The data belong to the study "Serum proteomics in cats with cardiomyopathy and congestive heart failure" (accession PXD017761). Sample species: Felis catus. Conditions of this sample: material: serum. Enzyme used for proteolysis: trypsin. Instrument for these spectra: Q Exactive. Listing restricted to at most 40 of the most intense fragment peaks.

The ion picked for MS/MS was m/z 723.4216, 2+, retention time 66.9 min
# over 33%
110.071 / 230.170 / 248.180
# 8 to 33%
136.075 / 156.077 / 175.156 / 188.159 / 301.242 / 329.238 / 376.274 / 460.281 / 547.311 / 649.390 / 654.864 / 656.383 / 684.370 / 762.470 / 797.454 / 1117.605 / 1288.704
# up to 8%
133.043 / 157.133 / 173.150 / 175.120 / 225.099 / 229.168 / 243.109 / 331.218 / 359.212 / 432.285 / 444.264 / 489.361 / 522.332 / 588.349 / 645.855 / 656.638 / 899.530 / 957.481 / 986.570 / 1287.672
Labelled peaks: 376.274 [y1] | 489.361 [y2] | 649.390 [y3] | 762.470 [y4] | 899.530 [y5] | 986.570 [y6] | 1117.605 [y7] | 329.238 [b1] | 460.281 [b2] | 547.311 [b3] | 684.370 [b4] | 797.454 [b5] | 957.481 [b6] | 301.242 [a1] | 432.285 [a2] | 225.099 [SH internal] | 110.071 [immonium H] | 133.043 [immonium C(cam)] | 230.170 [intact tag]
Match: [TMT6plex]-VMSHIC[Carbamidomethyl]LK[TMT6plex]
ID confidence: 0.99
Mass error: -0.9 ppm | Share of listed intensity explained: 62% | Protein match: Albumin domain-containing protein (AFM, A0ABI7XFI2) | Position in protein: 284-291 | Species: Felis catus | Precursor neutral mass: 1444.829 Da | Residues the ladder does not order: none